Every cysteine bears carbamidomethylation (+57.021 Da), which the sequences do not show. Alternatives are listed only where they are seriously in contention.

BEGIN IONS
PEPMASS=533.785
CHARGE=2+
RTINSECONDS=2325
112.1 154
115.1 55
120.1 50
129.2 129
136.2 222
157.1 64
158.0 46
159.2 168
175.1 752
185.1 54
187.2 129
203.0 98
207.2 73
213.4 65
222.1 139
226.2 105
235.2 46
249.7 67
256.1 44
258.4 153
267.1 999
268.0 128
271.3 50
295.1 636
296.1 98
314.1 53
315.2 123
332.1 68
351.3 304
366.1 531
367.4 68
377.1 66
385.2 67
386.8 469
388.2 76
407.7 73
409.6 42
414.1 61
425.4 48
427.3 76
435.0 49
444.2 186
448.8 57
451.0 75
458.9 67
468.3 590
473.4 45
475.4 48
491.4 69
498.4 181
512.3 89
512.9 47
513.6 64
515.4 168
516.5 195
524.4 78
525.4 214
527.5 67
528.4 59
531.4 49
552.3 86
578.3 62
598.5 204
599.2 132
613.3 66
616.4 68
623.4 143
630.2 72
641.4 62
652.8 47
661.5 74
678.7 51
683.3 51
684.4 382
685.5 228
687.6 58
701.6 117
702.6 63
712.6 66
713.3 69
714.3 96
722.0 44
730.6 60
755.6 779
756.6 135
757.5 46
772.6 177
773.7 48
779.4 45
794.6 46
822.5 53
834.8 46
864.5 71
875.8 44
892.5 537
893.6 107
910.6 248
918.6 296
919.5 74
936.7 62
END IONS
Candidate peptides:
  MYAWAIRR, probability 99%
Chemical formula: C49H75N15O10S | Intensity explained: 50% | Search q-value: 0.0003 | Organism: Methylorubrum extorquens | Observed mass: 1065.555 Da
Explained peaks:
imm(Y): 136.2
y1-H2O: 157.1
imm(W): 159.2
y1: 175.1
y4++: 258.4
a2: 267.1
b2: 295.1
y5++: 351.3
b3: 366.1
y6++: 386.8
y3-NH3: 427.3
y3: 444.2
y7++: 468.3
y4-NH3: 498.4
y4: 515.4
b4: 552.3
b5: 623.4
y5: 701.6
y5 iso1: 702.6
y6: 772.6
y6 iso1: 773.7
b7: 892.5
b7 iso1: 893.6
y7-NH3: 918.6
y7-NH3 iso1: 919.5

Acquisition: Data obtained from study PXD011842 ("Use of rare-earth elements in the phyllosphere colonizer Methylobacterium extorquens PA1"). Species sampled: Methylorubrum extorquens PA1. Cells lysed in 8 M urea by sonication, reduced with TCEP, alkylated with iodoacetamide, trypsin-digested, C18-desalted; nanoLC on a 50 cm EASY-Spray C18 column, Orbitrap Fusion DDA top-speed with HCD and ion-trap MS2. The sample: strain: PA1; material: bacterial cells. The protease used was trypsin. Fragmentation by HCD; spectra measured on Orbitrap Fusion. The fragment scans are low resolution (about ±0.5 m/z).